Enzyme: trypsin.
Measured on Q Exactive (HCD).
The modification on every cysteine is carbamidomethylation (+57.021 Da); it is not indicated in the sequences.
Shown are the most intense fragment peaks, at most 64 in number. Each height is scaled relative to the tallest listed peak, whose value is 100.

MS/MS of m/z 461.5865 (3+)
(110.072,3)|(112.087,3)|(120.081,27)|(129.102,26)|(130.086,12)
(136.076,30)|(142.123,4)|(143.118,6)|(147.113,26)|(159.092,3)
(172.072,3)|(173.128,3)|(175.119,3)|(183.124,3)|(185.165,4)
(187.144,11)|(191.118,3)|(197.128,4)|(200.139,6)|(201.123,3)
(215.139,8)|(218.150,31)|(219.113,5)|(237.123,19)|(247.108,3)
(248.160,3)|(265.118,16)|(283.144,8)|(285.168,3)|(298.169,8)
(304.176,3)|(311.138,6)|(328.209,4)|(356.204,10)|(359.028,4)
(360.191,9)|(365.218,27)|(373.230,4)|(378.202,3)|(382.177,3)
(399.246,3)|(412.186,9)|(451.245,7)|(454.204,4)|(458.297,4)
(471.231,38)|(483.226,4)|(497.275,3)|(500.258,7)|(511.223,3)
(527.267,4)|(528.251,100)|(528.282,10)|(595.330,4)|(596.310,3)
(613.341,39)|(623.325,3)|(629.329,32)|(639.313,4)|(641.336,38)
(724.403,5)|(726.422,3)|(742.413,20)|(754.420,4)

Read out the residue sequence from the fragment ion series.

With m/z 461.5865 and charge 3+, the precursor has a neutral mass of 1381.738 Da.

y series, C-terminal residue first, counted from water plus a proton (19.018):
y1 147.113: +128.095 = K
y2 218.150: +71.037 = A
y3 365.218: +147.068 = F
y4 528.282: +163.064 = Y
y5 629.329: +101.047 = T
y6 742.413: +113.084 = L/I
What is left from the last y ion to MH+: 640.33 = an unread stretch

The b series is read from the N-terminus and starts from a proton (1.007):
b 285.168: +284.161 = a mass that would fit Q + R
b 356.204: +71.036 = A
b 471.231: +115.027 = D
b 528.251: +57.020 = G
b 641.336: +113.085 = L/I
b 754.420: +113.084 = L/I

Reading, N- to C-terminus: <284.161>ADGLLTYFAK (unresolved stretches are given as masses). L is written for L/I.

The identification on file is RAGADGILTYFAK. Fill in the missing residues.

284.161: RAG, 284.160 by calculation
Calculated mass 1381.735 Da; observed 1381.738 Da.

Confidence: very high, 99%
Peak assignments: y1 = 147.113, y2 = 218.150, y3 = 365.218, y4 = 528.282, y5 = 629.329, y6 = 742.413, b3 = 285.168, b4 = 356.204, b5 = 471.231, b6 = 528.251, b7 = 641.336, b8 = 754.420, y1-H2O = 129.102, y1-NH3 = 130.086, y2-H2O = 200.139, y2-NH3 = 201.123, y6-H2O = 724.403, b5-NH3 = 454.204, b6-NH3 = 511.223, b7-H2O = 623.325, a4 = 328.209, a6 = 500.258, a7 = 613.341, a8 = 726.422, internal LT-CO = 187.144, internal FA-CO = 191.118, internal LT-H2O = 197.128, internal LT = 215.139, internal FA = 219.113, internal TY-CO = 237.123, internal TY-H2O = 247.108, internal TY = 265.118, internal YF-CO = 283.144, internal YF = 311.138, internal LTY-H2O = 360.191, internal LTY = 378.202, internal YFA = 382.177, internal TYF = 412.186, internal TYFA = 483.226, immonium R-NH3 = 112.087, immonium F = 120.081, immonium Y = 136.076